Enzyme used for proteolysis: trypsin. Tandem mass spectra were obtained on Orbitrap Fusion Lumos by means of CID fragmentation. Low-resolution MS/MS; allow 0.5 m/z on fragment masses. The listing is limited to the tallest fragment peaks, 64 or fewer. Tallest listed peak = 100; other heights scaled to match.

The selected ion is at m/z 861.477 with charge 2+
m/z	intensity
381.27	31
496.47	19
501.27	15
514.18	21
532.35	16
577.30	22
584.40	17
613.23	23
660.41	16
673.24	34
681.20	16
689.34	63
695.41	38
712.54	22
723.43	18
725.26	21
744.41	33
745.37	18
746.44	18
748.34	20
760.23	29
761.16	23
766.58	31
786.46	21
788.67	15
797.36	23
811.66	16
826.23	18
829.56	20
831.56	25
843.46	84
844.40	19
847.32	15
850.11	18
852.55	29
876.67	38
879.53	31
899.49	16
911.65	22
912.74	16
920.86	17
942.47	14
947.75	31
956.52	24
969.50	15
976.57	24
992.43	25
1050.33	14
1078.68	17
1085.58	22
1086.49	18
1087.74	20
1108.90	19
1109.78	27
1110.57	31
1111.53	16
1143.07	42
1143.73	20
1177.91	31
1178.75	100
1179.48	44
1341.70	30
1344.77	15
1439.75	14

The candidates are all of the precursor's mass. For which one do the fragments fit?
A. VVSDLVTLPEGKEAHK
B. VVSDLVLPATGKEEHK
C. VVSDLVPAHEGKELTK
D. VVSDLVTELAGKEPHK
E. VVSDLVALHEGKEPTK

Option D, VVSDLVTELAGKEPHK.

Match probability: 0.99
Peak identities:
381.27	y3
514.18	b5
613.23	b6
695.41	y6
766.58	y7
843.46	b8
844.40	b8 isotope
852.55	parent-H2O++
879.53	y8
956.52	b9
1341.70	b13